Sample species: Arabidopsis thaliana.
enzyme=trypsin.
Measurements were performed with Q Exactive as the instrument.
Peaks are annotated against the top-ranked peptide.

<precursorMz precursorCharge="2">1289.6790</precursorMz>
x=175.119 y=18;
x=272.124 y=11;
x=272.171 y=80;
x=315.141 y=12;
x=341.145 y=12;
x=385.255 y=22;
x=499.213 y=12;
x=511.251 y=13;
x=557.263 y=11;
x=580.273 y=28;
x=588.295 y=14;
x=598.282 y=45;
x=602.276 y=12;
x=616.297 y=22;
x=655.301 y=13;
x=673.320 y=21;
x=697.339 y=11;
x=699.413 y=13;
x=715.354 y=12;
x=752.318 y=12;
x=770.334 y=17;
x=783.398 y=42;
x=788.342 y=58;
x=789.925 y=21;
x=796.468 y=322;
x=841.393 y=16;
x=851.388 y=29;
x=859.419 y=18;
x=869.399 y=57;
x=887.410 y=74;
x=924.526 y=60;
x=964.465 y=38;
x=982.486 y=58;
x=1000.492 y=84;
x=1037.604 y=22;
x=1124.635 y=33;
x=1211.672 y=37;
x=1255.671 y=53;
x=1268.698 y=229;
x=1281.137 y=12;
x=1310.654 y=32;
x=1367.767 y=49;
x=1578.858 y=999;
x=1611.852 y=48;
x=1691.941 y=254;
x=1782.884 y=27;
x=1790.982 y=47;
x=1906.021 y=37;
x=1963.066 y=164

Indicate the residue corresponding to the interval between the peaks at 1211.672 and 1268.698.
Difference 57.026, in line with glycine (G) (residue mass 57.021).

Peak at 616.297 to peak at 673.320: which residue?
The gap amounts to 57.023; the matching residue is glycine (G) at residue mass 57.021.

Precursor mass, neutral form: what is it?
2577.343 Da, obtained as 2 × (m/z − 1.00728).

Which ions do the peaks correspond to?
175.119 [y1 +R], 272.171 [y2 +P], 385.255 [y3 +L], 699.413 [y7], 796.468 [y8 +P], 924.526 [y9 +Q], 1037.604 [y10 +L], 1124.635 [y11 +S], 1211.672 [y12 +S], 1268.698 [y13 +G], 1367.767 [y14 +V], 1578.858 [y16 +PN], 789.925 [y16++], 1691.941 [y17 +L], 1906.021 [y19 +DV], 1963.066 [y20 +G], 616.297 [b7], 673.320 [b8 +G], 788.342 [b9 +D], 887.410 [b10 +V], 1000.492 [b11 +L], 1310.654 [b14 +PNV], 1782.884 [b19], 499.213 [b6-H2O], 598.282 [b7-H2O], 655.301 [b8-H2O], 770.334 [b9-H2O], 869.399 [b10-H2O], 982.486 [b11-H2O], 588.295 [a7], 859.419 [a10], 272.124 [internal-VGD]

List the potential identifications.
DGLGSSVGDVLPNVGSSLQPGGSLLPR
ID confidence: 0.99

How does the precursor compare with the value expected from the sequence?
A theoretical m/z of 1289.6772 puts the error at +1.4 ppm.

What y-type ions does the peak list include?
y1, y2, y3, y7, y8, y9, y10, y11, y12, y13, y14, y16, y17, y19 and y20.

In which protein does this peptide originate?
Transcriptional corepressor LEUNIG (LUG, Q9FUY2), residues 408 to 434; it is shared, with other genes numbering 3.